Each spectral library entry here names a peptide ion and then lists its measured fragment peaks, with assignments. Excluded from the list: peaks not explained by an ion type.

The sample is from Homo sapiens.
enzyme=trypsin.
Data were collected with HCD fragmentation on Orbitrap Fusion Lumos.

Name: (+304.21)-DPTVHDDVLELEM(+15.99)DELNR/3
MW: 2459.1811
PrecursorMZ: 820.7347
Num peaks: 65
110.071 31 H immonium
175.119 7 y1
215.138 2 LE-CO internal
243.133 3 LE internal
253.093 11 HD internal
272.135 3 y2-NH3
289.161 4 y2
368.120 16 HDD internal
402.245 6 y3
420.241 63 b1
427.738 13 b5++
435.235 2 PTVH internal
467.188 9 VHDD internal
485.251 16 b6++
531.288 20 y4
533.758 3 b7-H2O++
542.765 100 b7++
550.263 4 PTVHD internal
583.295 2 b8-H2O++
592.299 36 b8++
600.330 6 b3-H2O
618.341 24 b3
646.314 4 y5
648.841 9 b9++
649.342 10 b9++ M+1
665.288 9 PTVHDD internal
689.415 13 a4
699.399 7 b4-H2O
704.356 2 b10-H2O++
713.362 14 b10++
713.863 16 b10++ M+1
717.409 47 b4
729.352 11 y6-CH4SO
769.901 2 b11++
770.405 3 b11++ M+1
793.350 4 y6
834.423 2 b12++
840.393 4 y14-CH4SO++
858.393 15 y7-CH4SO
872.395 4 y14++
872.897 7 y14++ M+1
922.392 11 y7
971.478 21 y8-CH4SO
1035.475 11 y8
1100.520 28 y9-CH4SO
1146.512 2 y9-H2O
1147.506 2 y9-H2O M+1
1164.516 13 y9
1213.603 30 y10-CH4SO
1277.601 13 y10
1278.605 14 y10 M+1
1312.672 8 y11-CH4SO
1313.674 9 y11-CH4SO M+1
1376.674 4 y11
1377.674 4 y11 M+1
1427.698 9 y12-CH4SO
1428.702 11 y12-CH4SO M+1
1491.697 3 y12
1492.703 4 y12 M+1
1542.725 11 y13-CH4SO
1543.728 16 y13-CH4SO M+1
1606.720 6 y13
1607.724 9 y13 M+1
1679.779 3 y14-CH4SO
1680.785 5 y14-CH4SO M+1
Estimated probability: 99%